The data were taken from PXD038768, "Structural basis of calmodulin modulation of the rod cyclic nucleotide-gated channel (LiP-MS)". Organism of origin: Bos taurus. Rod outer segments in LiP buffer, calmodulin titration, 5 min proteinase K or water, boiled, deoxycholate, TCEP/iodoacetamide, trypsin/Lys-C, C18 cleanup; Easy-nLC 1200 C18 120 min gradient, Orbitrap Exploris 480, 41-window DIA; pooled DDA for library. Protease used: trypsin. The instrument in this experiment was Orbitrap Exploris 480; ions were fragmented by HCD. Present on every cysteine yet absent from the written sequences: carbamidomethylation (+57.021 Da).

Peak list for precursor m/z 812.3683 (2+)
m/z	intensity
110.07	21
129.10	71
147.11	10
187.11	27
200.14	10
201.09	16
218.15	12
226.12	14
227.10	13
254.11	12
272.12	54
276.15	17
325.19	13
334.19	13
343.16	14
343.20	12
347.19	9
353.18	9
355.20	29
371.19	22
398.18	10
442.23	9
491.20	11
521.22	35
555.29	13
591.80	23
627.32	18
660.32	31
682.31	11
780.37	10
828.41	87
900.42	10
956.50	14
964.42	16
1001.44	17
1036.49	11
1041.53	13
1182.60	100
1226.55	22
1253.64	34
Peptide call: LM[Oxidation]HPQPEDPDTAKE (highly likely, 85%); or something else (less likely, 15%)
Elemental formula: C68H106N18O26S
Share of listed intensity explained: 21%
Bonds covered: 6 of 13
Protein: S-arrestin (SAG, P08168)
Residues: 355-368
Neutral mass: 1622.722 Da
Specificity: one end was not made by the enzyme
Residues whose order the peaks leave open: L1-M2, P4-Q5, P6-D8, P9-T11, K13-E14
Fragment matches:
imm(H) 110.07
y_2 276.15
b_3-CH4SO 334.19
y_3 347.19
b_3 398.18
y_6 660.32
y_12++ 682.31
precursor-CH4SO++ 780.37
b_8-CH4SO 900.42
b_8 964.42
y_9 1001.44
y_11 1226.55